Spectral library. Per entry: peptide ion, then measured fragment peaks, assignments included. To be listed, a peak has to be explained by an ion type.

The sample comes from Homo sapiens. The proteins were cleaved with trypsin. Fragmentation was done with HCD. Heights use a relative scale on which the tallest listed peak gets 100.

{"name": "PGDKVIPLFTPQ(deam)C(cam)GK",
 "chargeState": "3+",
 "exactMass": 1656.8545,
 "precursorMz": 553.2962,
 "mass_to_charge": [590.26,120.08,691.31,838.38,295.64,610.36,354.21,479.26,398.21,129.10,270.11,497.27,820.50,147.11,707.41,582.36,1048.52,493.21,387.14,820.36,346.16,524.76,155.08,476.18],
 "intensity": [100,40,35,34,26,25,24,21,19,18,14,14,11,11,10,10,10,8,8,8,7,7,7,7],
 "assignment": ["y5","immonium F","y6","y7","y5^2","b6","b7^2","b5-18","b4","y1-18","b3","b5","b8","y1","b7","a6","y9","y4","int PQ(deam)C(cam)","y7-18","y6^2","y9^2","b2","y4-17"]}
Reliability: very high

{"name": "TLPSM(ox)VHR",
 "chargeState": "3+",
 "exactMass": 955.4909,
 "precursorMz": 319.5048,
 "mass_to_charge": [187.14,581.32,645.31,175.12,110.07,371.69,494.28,339.69,157.10,411.25,215.14,558.28,185.09,312.18,323.16,291.16,248.13,627.30,295.15,112.09,332.13,158.09,314.12,362.68,167.08,235.08],
 "intensity": [100,43,23,20,16,15,14,13,11,10,7,7,6,6,5,5,3,3,2,2,2,1,1,1,1,1],
 "assignment": ["a2","y5-64","y5","y1","immonium H","y6^2","y4-64","y6-64^2","int PS-28","y3","b2","y4","int PS","y2","y5^2","y5-64^2","y6^3","y5-18","y2-17","immonium R-17","int PSM(ox)","y1-17","int PSM(ox)-18","y6-18^2","int PS-18","int SM(ox)"]}
Reliability: very high